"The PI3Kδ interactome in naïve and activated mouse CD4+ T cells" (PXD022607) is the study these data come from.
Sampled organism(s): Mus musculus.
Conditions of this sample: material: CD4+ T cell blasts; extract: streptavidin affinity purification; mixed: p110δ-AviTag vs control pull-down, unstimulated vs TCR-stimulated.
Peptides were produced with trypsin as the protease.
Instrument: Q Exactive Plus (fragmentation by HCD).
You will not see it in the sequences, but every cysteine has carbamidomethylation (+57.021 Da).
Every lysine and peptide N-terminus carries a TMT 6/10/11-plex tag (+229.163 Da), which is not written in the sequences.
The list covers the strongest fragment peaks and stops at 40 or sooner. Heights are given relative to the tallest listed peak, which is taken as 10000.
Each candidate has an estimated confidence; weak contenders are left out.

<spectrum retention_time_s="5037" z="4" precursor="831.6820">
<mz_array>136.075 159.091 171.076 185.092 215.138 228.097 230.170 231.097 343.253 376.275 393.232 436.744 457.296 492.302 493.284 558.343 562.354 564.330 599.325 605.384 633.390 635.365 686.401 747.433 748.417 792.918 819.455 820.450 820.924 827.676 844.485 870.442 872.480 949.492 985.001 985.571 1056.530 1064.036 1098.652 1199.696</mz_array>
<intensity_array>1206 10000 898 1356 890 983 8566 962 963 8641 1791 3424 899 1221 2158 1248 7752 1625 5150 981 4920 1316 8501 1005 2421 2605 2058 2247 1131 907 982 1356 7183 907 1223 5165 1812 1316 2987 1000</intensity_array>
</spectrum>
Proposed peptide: no peptide assigned